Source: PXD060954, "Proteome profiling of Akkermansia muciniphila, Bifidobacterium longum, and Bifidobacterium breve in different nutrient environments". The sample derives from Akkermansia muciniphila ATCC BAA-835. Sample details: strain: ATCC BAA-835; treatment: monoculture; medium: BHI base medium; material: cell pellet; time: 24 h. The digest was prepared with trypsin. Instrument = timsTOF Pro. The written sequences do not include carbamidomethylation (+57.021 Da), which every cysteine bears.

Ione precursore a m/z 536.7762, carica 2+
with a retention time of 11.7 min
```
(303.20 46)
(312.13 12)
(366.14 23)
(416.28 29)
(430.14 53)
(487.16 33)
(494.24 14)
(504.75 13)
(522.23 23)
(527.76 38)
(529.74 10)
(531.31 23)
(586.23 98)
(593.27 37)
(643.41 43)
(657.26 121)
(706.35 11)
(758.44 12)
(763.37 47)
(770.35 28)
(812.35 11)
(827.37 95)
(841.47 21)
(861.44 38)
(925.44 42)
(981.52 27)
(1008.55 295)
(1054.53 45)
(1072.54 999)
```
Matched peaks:
- y3 +GVK, 303.20
- y4 +I, 416.28
- y7 +GVA, 643.41
- b4, 430.14
- b5 +G, 487.16
- b6 +V, 586.23
- b7 +A, 657.26
- b8 +I, 770.35
- b9 +G, 827.37
- b4-CH4SO, 366.14
- b6-CH4SO, 522.23
- b7-CH4SO, 593.27
- b8-CH4SO, 706.35
- b9-CH4SO, 763.37
- precursor-H2O^2, 527.76
- precursor, 1072.54
Top candidate: QGM(+15.99)D(-18.01)GVAIGVK (45%)
Neutral mass: 1071.538 Da